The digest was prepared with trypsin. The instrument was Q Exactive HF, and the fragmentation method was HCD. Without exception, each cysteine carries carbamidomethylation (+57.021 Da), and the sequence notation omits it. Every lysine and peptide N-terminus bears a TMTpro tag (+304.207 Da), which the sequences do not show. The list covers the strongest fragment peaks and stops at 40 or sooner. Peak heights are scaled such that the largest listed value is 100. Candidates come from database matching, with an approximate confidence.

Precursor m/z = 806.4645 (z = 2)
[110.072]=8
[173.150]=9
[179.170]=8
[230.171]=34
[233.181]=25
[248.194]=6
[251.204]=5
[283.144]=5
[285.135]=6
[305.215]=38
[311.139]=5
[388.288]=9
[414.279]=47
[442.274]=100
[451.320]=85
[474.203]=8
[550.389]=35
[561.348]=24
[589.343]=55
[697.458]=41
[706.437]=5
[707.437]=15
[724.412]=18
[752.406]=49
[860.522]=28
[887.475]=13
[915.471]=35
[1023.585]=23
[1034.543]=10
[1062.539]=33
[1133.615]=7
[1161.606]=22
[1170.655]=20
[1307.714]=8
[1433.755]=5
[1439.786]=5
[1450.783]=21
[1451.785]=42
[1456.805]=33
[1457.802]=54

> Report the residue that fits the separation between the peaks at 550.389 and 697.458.
The residue matching the gap of 147.069 is phenylalanine (F), residue mass 147.068.

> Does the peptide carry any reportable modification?
None.

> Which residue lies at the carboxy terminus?
K, lysine.

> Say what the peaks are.
m/z 451.320: y_1
m/z 550.389: y_2
m/z 697.458: y_3
m/z 860.522: y_4
m/z 1023.585: y_5
m/z 1170.655: y_6
m/z 442.274: b_1
m/z 589.343: b_2
m/z 752.406: b_3
m/z 915.471: b_4
m/z 1062.539: b_5
m/z 1161.606: b_6
m/z 414.279: a_1
m/z 561.348: a_2
m/z 724.412: a_3
m/z 887.475: a_4
m/z 1034.543: a_5
m/z 1133.615: a_6
m/z 283.144: int. FY-CO
m/z 311.139: int. FY
m/z 474.203: int. FYY
m/z 110.072: Imm-H
m/z 305.215: whole tag

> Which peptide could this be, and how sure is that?
HFYYFVK, 0.99